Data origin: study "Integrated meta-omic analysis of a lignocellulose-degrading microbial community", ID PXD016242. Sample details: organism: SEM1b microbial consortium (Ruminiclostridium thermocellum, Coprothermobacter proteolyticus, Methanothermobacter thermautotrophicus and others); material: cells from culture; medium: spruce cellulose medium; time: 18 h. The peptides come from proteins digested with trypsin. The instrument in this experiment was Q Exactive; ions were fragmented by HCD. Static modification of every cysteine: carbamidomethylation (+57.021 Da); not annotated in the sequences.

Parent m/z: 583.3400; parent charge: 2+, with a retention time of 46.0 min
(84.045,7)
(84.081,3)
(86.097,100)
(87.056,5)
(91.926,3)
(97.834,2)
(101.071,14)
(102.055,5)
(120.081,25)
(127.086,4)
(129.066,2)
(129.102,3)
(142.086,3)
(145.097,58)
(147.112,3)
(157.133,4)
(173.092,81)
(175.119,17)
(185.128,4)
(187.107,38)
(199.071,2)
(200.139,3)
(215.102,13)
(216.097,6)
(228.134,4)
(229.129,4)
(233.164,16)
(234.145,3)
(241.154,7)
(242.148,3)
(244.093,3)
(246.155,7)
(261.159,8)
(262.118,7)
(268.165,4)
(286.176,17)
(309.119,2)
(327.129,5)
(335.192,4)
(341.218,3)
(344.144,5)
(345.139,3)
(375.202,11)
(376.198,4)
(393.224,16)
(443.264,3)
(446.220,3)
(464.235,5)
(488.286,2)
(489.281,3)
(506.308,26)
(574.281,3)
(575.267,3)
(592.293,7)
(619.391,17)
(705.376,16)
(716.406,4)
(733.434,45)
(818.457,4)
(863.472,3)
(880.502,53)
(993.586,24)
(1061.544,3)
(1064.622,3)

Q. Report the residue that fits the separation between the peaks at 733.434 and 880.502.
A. Delta = 147.068; match: phenylalanine (F) (residue mass 147.068).

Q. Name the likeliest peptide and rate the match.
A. TALFNLLFAR
Posterior probability: 0.99

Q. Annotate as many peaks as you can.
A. imm L/I (86.097); imm N (87.056); imm F (120.081); a2 (145.097); internal AL-CO (157.133); b2 (173.092); y1 (175.119); internal AL (185.128); internal NL-CO (200.139); internal NL (228.134); y2-NH3 (229.129); internal LF-CO (233.164); y2 (246.155); internal LF (261.159); internal FN (262.118); b3-H2O (268.165); b3 (286.176); internal NLL (341.218); internal LFN (375.202); y3-NH3 (376.198); y3 (393.224); internal LFNL (488.286); y4-NH3 (489.281); y4 (506.308); y5 (619.391); y6-NH3 (716.406); y6 (733.434); y7-NH3 (863.472); y7 (880.502); y8 (993.586); y9 (1064.622)

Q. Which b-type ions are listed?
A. b2 and b3.

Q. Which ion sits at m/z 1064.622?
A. That's y9 at m/z 1064.622, in other words the last 9 residues (ALFNLLFAR), charge 1+.

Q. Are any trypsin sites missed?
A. None.

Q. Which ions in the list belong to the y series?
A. y1, y2, y3, y4, y5, y6, y7, y8 and y9.